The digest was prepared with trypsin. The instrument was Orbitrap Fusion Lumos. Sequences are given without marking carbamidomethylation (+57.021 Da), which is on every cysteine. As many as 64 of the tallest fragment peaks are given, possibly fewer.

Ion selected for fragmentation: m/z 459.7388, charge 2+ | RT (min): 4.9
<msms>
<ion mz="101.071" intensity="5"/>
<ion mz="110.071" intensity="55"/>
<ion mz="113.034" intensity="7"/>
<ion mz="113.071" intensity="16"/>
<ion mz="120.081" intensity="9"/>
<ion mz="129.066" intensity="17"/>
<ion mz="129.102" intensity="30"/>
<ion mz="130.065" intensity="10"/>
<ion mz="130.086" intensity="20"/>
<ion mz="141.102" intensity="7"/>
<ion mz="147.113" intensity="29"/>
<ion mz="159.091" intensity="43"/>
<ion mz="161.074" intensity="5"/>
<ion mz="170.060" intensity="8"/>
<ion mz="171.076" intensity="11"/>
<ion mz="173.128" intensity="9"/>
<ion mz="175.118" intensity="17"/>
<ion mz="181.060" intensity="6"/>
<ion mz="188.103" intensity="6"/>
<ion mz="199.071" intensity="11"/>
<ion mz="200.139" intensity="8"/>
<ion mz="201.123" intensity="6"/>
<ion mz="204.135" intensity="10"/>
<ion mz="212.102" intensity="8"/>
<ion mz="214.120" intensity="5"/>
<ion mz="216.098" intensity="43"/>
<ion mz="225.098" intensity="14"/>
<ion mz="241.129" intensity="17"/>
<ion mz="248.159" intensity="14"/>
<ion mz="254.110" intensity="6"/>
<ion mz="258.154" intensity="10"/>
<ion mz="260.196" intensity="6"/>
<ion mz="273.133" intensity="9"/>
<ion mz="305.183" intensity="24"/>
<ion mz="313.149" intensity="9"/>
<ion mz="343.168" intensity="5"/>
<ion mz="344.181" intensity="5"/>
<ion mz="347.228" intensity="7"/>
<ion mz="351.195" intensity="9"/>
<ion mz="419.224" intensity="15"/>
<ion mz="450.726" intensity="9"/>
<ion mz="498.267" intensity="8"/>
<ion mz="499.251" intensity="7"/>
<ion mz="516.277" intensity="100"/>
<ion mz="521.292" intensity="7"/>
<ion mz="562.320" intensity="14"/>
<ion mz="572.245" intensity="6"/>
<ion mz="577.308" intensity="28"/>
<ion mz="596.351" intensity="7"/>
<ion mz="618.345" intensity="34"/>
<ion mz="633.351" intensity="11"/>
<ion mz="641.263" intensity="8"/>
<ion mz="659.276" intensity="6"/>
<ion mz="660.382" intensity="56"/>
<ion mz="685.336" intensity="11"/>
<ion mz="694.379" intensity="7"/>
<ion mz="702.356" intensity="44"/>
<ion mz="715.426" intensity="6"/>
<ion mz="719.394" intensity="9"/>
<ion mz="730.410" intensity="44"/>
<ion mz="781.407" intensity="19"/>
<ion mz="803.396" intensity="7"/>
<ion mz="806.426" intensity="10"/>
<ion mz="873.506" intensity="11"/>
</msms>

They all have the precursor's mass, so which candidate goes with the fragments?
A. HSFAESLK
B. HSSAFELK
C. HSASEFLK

HSFAESLK, choice A. Match counts for b and y ions: 8 for A, 6 for B and 6 for C.

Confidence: 99%
Assigned peaks: 110.071: imm. H, 120.081: imm. F, 129.102: y1-H2O, 130.086: y1-NH3, 147.113: y1, 225.098: b2, 260.196: y2, 347.228: y3, 450.726: p-H2O^2+, 572.245: b5, 641.263: b6-H2O, 659.276: b6, 694.379: y6, 781.407: y7